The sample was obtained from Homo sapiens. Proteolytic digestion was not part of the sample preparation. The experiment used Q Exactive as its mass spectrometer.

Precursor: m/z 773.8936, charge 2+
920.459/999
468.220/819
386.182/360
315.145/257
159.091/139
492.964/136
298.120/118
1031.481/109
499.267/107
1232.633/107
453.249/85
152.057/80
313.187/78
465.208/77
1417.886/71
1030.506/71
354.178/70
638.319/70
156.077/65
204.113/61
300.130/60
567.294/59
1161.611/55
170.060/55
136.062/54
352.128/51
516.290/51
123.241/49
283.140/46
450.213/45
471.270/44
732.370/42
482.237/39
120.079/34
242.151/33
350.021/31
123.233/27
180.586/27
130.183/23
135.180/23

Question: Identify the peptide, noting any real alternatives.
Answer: WQALQPGQAVPAGSH (99%)

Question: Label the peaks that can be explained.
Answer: 920.46 y10; 468.22 y5; 386.18 b3; 315.15 b2; 159.09 imm W; 298.12 b2-NH3; 1031.48 y11-NH3; 499.27 b4; 1232.63 y13; 453.25 int PGQAV; 313.19 int QAL; 1030.51 y11-H2O; 354.18 int PGQA; 638.32 y7; 156.08 y1; 300.13 y3; 567.29 y6; 1161.61 y12; 283.14 int QPG; 450.21 y5-H2O; 471.27 a4; 482.24 b4-NH3; 242.15 int LQ